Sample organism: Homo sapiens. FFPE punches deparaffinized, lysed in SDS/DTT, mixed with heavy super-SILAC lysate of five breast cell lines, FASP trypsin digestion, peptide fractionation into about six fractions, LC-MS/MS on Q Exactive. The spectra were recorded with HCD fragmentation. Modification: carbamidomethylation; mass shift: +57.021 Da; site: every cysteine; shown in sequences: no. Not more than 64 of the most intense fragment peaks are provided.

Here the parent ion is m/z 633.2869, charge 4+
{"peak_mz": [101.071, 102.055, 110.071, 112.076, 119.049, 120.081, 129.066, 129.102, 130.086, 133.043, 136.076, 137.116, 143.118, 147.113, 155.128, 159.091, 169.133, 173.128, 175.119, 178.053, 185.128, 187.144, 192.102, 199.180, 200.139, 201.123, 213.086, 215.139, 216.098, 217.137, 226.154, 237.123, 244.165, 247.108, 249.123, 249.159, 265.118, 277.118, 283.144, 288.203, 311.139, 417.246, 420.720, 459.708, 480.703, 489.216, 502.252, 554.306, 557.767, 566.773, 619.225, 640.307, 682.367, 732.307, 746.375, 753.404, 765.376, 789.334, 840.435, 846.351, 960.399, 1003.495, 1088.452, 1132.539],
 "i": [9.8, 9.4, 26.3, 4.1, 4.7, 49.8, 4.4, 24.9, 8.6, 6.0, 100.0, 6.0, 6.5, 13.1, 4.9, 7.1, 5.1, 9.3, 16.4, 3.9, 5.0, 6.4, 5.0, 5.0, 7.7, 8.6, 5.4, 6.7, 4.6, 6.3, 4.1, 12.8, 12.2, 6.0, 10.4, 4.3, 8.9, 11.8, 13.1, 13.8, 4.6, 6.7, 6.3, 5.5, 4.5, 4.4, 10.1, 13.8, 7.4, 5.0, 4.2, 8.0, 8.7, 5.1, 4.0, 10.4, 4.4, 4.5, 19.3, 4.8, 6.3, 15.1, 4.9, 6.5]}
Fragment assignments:
  101.07 immonium Q
  102.06 immonium E
  110.07 immonium H
  120.08 immonium F
  133.04 immonium C(cam)
  136.08 immonium Y
  175.12 y1
  237.12 a2
  247.11 b2-H2O
  249.12 int FE-CO
  265.12 b2
  277.12 int FE
  283.14 int YF-CO
  288.20 y2
  311.14 int YF
  417.25 y3
  420.72 y7++
  480.70 b9++
  502.25 y8++
  554.31 y4
  557.77 y9-H2O++
  566.77 y9++
  619.23 b5
  640.31 y10++
  682.37 y5
  732.31 b6
  753.40 y6
  789.33 b7
  840.44 y7
  846.35 b8
  960.40 b9
  1003.50 y8
  1088.45 b10
  1132.54 y9
Rank 1: YTCHGLGGNQYFEYSAQHEIR
Estimated probability: 99%
Mods: only the fixed ones
Monoisotopic mass: 2529.1132 Da
Precursor error: +2.1 ppm
Backbone bonds with an ion: 17 of 20
Protein match: Polypeptide N-acetylgalactosaminyltransferase 3 (GALNT3, Q14435)
Residues: 533-553
Neutral mass: 2529.118 Da